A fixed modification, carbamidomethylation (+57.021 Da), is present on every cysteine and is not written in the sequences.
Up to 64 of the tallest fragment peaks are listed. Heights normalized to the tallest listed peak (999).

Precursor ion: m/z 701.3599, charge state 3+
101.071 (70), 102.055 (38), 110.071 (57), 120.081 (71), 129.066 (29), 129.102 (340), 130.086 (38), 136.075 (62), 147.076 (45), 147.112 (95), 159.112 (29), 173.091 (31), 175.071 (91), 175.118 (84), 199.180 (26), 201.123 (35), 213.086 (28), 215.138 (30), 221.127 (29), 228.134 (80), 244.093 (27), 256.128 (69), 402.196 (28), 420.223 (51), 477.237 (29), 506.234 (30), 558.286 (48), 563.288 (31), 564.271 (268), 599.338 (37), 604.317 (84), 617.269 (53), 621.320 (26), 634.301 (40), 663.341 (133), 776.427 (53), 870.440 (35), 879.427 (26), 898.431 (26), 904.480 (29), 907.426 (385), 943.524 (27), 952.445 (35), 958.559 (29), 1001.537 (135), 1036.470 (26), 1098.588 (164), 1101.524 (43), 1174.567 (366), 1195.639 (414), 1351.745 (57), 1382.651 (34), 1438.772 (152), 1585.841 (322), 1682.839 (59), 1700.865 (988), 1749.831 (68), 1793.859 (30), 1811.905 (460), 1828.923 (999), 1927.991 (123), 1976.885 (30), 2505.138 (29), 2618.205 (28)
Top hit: SSVQDFSRPPPQLVSTSNR (prob. 0.99)
Chemical formula: C89H144N28O31 | Calculated mass: 2101.0552 Da | Error: +1.3 ppm | Matched intensity: 73% | Cleavages seen: 15 of 18 | Neutral mass: 2101.058 Da | Residues the ladder does not order: T16-N18
Annotation:
y1	175.118
y4	477.237
y5	564.271
y6	663.341
y7	776.427
y8	904.480
y9	1001.537
y10	1098.588
y11	1195.639
y12	1351.745
y13	1438.772
y14	1585.841
y15	1700.865
y16	1828.923
y17	1927.991
b2	175.071
b4	402.196
b8	907.426
b10	1101.524
y16-NH3	1811.905
b3-H2O	256.128
a2	147.076
a8	879.427
internal VQ	228.134
internal QD	244.093
internal PPPQ	420.223
internal DFSR	506.234
imm Q	101.071
imm F	120.081

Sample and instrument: Taxonomy: Homo sapiens. Proteins were cut into peptides with trypsin. Source instrument: Q Exactive. The software merged each recognised isotope cluster into one peak at charge 1.